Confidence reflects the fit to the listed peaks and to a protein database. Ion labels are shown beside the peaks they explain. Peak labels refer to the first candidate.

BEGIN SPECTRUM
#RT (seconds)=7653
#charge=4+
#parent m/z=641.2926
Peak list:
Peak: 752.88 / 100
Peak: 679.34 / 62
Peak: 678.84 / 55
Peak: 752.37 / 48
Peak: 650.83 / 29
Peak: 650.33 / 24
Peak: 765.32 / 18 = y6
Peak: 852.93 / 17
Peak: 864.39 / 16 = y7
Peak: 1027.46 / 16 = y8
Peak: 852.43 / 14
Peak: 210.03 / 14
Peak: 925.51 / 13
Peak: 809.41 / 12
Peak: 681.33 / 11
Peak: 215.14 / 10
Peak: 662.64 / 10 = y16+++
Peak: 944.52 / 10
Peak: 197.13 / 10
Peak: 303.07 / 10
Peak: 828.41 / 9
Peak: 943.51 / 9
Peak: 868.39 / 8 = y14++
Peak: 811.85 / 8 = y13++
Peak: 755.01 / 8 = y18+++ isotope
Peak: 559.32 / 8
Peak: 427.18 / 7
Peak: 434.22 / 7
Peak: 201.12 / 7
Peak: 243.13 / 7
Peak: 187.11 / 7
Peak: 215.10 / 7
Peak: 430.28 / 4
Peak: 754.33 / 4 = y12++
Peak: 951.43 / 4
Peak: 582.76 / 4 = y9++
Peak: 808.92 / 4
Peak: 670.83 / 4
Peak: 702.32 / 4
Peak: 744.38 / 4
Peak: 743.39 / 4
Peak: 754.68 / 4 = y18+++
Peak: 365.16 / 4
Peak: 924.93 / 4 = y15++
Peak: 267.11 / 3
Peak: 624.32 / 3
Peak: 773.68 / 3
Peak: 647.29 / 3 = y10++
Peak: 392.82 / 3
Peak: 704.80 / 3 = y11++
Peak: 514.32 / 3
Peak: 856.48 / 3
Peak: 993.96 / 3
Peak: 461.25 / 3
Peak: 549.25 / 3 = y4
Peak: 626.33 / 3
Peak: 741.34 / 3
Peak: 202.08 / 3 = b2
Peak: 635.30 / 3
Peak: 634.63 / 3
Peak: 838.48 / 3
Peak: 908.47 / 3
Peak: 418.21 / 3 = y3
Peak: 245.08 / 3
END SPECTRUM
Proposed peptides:
* NSVFEHLIDVDEHYVSEMQDR | high, 99%
Calculated mass: 2561.1493 Da
Error: -3.1 ppm
Intensity explained: 16%
Backbone bonds with an ion: 15 of 20
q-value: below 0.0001
Precursor neutral mass: 2561.141 Da
Stretches of unproven order: N1-S2, F4-E5, S16-E17, Q19-R21
Further peaks fit a co-eluting peptide: VDLKGETLSIFGPWRGEDEALAR, charge 4, m/z 640.59; its peaks: 215.10 (b2), 430.28 (y4), 559.32 (y5), 743.39 (b7), 856.48 (b8)

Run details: Digestion was done with trypsin. The data come from Q Exactive.